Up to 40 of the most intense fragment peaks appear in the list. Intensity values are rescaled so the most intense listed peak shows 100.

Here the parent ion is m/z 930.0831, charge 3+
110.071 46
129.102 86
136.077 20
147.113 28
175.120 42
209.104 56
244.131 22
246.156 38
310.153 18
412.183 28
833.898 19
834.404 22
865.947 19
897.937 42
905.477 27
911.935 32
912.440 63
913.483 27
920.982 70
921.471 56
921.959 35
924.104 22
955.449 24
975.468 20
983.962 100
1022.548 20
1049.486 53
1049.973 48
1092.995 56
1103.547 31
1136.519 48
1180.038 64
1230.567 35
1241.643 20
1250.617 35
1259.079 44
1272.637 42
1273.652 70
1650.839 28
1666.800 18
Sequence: N(deam)GVGTSSSMGSGVSDDVFSSSRHESVSK
Confidence in the match: strong, 90%
Could also be: n/a
Chemical formula: C111H178N34O48S | Matched intensity: 53% | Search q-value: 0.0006 | Protein: Desmoplakin (DSP, P15924) | Position in protein: 2565-2592 | Organism: Homo sapiens
Peak labels: 110.071 [immonium H], 129.102 [y1-H2O], 147.113 [y1], 244.131 [a3], 412.183 [b5-H2O], 833.898 [y15^2], 834.404 [y15^2 M+1], 911.935 [y17^2], 912.440 [y8-NH3], 955.449 [y18^2], 983.962 [y19^2], 1049.486 [y20^2], 1092.995 [y21^2], 1103.547 [y10], 1136.519 [y22^2], 1180.038 [y23^2], 1230.567 [y24^2], 1250.617 [y11], 1259.079 [y25^2]

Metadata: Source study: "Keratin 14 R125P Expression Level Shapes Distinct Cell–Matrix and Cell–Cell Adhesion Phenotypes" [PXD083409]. The sample was taken from Homo sapiens. The sample: material: integrin adhesion complexes from keratinocytes; time: 72 h culture; extract: DTBP-crosslinked integrin adhesion complex isolation, in-gel trypsin digestion. The digest was prepared with trypsin. The spectra were recorded on Q Exactive HF.